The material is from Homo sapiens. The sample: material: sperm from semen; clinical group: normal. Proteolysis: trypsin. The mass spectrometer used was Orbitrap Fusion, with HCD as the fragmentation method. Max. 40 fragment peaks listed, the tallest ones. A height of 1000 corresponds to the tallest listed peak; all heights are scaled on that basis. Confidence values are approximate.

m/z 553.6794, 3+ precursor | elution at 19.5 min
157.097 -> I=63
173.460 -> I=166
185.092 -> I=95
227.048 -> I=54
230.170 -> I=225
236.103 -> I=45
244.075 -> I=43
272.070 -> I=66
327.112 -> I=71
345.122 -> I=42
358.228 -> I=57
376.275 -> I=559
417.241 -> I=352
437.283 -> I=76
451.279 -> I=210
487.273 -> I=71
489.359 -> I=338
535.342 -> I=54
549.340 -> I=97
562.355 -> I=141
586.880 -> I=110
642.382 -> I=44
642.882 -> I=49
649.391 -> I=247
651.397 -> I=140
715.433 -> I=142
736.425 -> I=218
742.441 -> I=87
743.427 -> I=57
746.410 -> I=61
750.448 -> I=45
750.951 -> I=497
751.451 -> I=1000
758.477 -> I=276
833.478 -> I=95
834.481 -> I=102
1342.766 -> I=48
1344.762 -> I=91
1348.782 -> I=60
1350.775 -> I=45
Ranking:
1. [+229.1629]-QEGK[+229.1629]PVWK[+229.1629] (prob. 99%)
Theoretical neutral mass: 1658.0124 Da
Precursor error: +2.4 ppm
Backbone bonds with an ion: 5 of 7
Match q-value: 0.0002
Organism: Homo sapiens
Precursor neutral mass: 1658.016 Da
Order not shown by the fragments: G3-K4, P5-V6
Ion assignments:
* 230.170 = tag ion
* 358.228 = b1
* 376.275 = y1
* 451.279 = b4(2+)
* 487.273 = b2
* 549.340 = b6(2+)
* 562.355 = y2
* 586.880 = y6(2+)
* 642.382 = b7(2+)
* 642.882 = y7-NH3(2+)
* 651.397 = y7(2+)
* 758.477 = y4